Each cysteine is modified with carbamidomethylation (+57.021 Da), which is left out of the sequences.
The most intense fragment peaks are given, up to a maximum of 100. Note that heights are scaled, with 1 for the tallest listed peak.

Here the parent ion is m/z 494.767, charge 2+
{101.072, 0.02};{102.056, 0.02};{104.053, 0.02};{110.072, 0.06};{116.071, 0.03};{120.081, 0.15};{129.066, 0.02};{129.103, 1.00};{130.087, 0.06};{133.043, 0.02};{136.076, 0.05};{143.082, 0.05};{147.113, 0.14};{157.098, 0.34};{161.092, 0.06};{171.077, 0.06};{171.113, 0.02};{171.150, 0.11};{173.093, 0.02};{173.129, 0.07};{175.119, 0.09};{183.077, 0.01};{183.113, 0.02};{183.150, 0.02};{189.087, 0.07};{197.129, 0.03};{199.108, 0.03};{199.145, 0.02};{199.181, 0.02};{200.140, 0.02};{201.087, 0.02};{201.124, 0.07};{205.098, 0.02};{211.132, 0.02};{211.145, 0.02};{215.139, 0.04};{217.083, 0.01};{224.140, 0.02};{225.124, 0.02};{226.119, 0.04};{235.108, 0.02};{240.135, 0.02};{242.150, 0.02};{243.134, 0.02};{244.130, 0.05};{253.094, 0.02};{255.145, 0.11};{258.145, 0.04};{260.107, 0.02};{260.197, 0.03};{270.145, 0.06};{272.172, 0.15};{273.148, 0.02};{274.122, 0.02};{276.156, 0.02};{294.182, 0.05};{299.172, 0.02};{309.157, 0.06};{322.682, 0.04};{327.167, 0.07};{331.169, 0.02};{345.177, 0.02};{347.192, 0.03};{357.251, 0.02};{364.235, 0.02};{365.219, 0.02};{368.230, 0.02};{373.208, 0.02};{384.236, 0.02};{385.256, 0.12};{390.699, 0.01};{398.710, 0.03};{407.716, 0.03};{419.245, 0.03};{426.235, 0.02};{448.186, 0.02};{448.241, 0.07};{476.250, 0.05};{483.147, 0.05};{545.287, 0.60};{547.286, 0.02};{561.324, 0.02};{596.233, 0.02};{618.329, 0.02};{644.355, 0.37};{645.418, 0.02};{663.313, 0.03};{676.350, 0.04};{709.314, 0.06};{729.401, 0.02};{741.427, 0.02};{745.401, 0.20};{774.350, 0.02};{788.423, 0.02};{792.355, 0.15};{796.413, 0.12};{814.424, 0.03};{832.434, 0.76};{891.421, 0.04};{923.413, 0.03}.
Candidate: GVSTVCLPR
Probability: 0.99
Chemical formula: C41H73N13O13S
Calculated mass: 987.5172 Da
Intensity explained: 65%
Bond coverage: 7 of 8
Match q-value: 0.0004
Stretches of unproven order: G1-V2
Annotation: [(129.103, "a2"), (133.043, "immonium C(cam)"), (157.098, "b2"), (161.092, "int ST-CO"), (171.077, "int ST-H2O"), (173.129, "int TV-CO"), (175.119, "y1"), (183.113, "int TV-H2O"), (183.150, "int LP-CO"), (189.087, "int ST"), (201.124, "int TV"), (211.145, "int LP"), (226.119, "b3-H2O"), (244.130, "b3"), (255.145, "y2-NH3"), (260.107, "int VC"), (272.172, "y2"), (273.148, "y4++"), (274.122, "int CL"), (322.682, "y5++"), (327.167, "b4-H2O"), (345.177, "b4"), (368.230, "y3-NH3"), (373.208, "y6++"), (385.256, "y3"), (407.716, "y7-H2O++"), (426.235, "b5-H2O"), (448.186, "int STVC"), (545.287, "y4"), (644.355, "y5"), (745.401, "y6"), (832.434, "y7")]

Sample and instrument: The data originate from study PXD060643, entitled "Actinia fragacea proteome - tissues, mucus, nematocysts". The sample was sourced from Actinia fragacea. The digest was prepared with trypsin. Note that the data were acquired on Q Exactive HF with HCD fragmentation.